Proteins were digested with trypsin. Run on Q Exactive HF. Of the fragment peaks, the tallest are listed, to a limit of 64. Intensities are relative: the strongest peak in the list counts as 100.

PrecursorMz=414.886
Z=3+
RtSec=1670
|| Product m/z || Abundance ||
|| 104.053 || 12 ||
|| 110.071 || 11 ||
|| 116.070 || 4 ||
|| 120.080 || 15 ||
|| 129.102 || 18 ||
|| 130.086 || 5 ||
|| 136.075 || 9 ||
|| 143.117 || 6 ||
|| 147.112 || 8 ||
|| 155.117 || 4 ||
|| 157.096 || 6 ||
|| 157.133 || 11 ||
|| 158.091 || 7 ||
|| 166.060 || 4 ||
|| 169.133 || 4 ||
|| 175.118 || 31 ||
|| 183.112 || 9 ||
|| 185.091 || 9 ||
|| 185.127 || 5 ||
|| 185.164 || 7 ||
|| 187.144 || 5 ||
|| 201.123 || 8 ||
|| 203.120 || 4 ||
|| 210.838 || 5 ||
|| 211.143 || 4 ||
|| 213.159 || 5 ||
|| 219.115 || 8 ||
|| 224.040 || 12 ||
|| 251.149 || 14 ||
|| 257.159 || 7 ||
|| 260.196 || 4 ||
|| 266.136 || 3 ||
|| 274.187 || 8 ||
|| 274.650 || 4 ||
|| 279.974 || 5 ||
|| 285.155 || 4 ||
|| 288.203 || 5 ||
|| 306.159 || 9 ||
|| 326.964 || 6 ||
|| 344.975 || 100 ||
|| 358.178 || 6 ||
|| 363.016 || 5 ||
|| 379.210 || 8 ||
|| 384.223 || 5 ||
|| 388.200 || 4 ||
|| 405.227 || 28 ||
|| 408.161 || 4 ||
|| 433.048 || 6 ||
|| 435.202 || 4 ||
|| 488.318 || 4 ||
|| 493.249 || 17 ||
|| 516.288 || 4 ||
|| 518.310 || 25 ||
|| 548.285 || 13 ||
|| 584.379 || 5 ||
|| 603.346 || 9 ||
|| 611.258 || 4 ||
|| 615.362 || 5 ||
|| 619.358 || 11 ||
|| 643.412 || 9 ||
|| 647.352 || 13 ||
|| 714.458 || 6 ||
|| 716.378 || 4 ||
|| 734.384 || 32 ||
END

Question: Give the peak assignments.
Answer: y(1) +R (175.12); y(2) +V (274.19); y(3) +M (405.23); y(3)++ (203.12); y(4) +L (518.31); y(5) +T (619.36); b(2) +IH (251.15); b(3) +Q (379.21); b(4) +N (493.25); y(1)-NH3 (158.09); y(2)-NH3 (257.16); y(3)-NH3 (388.20); Imm-M (104.05); Imm-H (110.07)

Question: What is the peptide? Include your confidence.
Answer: IHQNMTLMVR
Assignment confidence: very strong
Other candidates: none found

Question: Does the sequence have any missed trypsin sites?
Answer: Zero missed sites.